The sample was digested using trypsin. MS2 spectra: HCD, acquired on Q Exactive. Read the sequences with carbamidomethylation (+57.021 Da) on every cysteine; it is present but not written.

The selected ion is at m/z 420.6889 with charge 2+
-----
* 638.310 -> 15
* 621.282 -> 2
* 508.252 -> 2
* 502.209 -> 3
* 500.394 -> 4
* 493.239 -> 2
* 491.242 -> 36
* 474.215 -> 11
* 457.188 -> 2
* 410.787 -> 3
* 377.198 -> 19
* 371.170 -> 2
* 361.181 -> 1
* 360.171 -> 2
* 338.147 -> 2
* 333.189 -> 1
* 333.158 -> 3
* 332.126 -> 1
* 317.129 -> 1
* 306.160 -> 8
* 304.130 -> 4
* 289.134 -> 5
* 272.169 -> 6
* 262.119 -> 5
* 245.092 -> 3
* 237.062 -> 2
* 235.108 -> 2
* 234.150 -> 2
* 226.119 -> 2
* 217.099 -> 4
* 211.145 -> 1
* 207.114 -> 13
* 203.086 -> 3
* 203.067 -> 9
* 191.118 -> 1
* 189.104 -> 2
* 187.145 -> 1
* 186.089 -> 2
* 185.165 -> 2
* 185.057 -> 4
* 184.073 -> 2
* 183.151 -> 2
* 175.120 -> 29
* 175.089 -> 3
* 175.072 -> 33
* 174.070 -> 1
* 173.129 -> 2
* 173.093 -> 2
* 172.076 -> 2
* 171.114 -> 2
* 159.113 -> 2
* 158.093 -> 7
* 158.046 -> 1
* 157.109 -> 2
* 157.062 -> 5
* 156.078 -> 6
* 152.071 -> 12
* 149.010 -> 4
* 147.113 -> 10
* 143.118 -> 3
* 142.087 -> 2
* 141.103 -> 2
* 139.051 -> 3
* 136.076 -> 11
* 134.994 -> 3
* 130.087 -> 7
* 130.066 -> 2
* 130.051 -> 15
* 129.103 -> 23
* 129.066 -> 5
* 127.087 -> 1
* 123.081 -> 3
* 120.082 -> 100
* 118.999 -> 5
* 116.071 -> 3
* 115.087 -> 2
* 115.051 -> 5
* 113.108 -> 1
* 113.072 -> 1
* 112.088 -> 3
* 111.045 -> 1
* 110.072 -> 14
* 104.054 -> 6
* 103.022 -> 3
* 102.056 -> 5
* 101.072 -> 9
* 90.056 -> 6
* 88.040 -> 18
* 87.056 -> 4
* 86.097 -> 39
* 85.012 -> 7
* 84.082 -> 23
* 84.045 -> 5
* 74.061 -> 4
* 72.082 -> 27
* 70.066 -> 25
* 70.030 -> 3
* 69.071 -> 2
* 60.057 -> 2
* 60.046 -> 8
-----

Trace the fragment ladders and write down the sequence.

Precursor record: m/z 420.6889 | charge 2+ | neutral mass 839.363 Da.

For the y series, read from the C-terminus and start from water plus a proton (19.018):
y1 175.120: +156.102 = R
y2 306.160: +131.040 = M
y3 377.198: +71.038 = A
y4 491.242: +114.044 = N
y5 638.310: +147.068 = F
MH+ - last y ion: 202.06 = a gap, perhaps A + M, or D + S

These steps get as far as (202.06 Da)FNAMR, leaving the gaps open.

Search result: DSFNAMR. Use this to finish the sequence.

202.06 Da is DS, whose residues add up to 202.059.
Total: 839.360 Da calculated, 839.363 Da from the precursor.

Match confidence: 0.99
What each peak is: immonium S (60.046), immonium N (87.056), a1 (88.040), immonium M (104.054), immonium R-NH3 (112.088), immonium F (120.082), y1-H2O (157.109), y1-NH3 (158.093), a2 (175.072), y1 (175.120), b2-H2O (185.057), internal NA (186.089), b2 (203.067), internal AM (203.086), internal SF-CO (207.114), internal SF-H2O (217.099), internal SF (235.108), internal FN (262.119), y2-NH3 (289.134), y2 (306.160), internal NAM (317.129), b3-H2O (332.126), internal FNA (333.158), y3-NH3 (360.171), y3 (377.198), y4-NH3 (474.215), y4 (491.242), y5-NH3 (621.282), y5 (638.310)